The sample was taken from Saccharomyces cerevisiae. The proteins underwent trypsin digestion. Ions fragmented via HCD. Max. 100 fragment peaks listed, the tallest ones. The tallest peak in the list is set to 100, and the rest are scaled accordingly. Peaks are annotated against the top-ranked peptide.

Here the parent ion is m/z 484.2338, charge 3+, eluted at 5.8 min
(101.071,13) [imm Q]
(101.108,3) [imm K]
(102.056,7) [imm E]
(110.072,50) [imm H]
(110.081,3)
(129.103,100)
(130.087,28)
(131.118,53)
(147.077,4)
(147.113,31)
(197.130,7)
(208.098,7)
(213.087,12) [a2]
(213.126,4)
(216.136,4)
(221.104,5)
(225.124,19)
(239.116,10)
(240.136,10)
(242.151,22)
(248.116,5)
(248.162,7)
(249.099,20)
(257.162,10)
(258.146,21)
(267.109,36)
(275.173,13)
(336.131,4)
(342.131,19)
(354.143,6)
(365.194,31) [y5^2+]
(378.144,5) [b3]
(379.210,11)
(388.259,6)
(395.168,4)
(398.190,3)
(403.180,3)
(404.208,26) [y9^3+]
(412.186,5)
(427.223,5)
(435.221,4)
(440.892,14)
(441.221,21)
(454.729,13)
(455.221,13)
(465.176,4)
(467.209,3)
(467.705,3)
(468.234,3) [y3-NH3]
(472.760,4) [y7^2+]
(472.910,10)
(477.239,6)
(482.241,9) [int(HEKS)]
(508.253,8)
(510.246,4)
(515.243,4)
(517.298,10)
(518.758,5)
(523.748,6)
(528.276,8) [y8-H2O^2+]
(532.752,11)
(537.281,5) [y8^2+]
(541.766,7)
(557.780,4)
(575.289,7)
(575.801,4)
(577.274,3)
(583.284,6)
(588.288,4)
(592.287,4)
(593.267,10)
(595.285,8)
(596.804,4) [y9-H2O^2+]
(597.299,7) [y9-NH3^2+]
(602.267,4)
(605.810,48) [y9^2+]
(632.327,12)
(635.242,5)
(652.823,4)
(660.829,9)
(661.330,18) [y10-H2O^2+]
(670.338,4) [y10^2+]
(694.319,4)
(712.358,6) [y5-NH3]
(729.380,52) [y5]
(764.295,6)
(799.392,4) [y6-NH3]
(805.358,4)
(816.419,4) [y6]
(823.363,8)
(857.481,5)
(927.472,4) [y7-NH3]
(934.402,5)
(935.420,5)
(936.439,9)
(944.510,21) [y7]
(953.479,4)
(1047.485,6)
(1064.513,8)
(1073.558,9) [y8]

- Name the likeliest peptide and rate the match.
  [Gln->pyro-Glu]-QEHEKSIMYFR
Confidence: good